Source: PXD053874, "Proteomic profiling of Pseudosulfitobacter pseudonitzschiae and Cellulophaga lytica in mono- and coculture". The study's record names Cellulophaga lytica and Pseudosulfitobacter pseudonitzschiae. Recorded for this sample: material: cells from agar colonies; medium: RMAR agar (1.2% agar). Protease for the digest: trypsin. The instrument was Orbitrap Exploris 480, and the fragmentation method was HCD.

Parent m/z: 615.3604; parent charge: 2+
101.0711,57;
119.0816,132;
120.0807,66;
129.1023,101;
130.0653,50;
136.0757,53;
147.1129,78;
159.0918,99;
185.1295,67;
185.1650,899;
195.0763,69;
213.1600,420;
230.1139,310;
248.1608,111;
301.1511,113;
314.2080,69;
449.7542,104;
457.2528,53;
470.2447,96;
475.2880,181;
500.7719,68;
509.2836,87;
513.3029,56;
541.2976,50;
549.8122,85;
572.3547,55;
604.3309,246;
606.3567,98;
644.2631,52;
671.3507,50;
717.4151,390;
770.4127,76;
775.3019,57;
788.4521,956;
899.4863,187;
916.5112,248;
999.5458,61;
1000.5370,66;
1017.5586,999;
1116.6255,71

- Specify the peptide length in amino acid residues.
  11 residues.

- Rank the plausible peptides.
  LVTQALENLTK
Est. probability: 0.99

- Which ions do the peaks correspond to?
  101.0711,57 imm. Q;
119.0816,132 ?;
120.0807,66 ?;
129.1023,101 y1-18;
130.0653,50 ?;
136.0757,53 ?;
147.1129,78 y1;
159.0918,99 ?;
185.1295,67 internal AL;
185.1650,899 a2;
195.0763,69 ?;
213.1600,420 b2;
230.1139,310 internal TQ;
248.1608,111 y2;
301.1511,113 internal TQA;
314.2080,69 b3;
449.7542,104 y8-18^2;
457.2528,53 ?;
470.2447,96 ?;
475.2880,181 y4;
500.7719,68 y9-17^2;
509.2836,87 y9^2;
513.3029,56 b5;
541.2976,50 ?;
549.8122,85 y10-18^2;
572.3547,55 ?;
604.3309,246 y5;
606.3567,98 precursor-18^2;
644.2631,52 ?;
671.3507,50 ?;
717.4151,390 y6;
770.4127,76 ?;
775.3019,57 ?;
788.4521,956 y7;
899.4863,187 y8-17;
916.5112,248 y8;
999.5458,61 y9-18;
1000.5370,66 y9-17;
1017.5586,999 y9;
1116.6255,71 y10

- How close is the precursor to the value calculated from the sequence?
  That is an error of +2.9 ppm, since the calculated m/z is 615.3586.

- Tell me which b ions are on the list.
  b2, b3 and b5.

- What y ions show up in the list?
  y1, y2, y4, y5, y6, y7, y8, y9 and y10.

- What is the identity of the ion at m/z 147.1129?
  m/z 147.1129, ion y1, the last residue (K), charge 1+.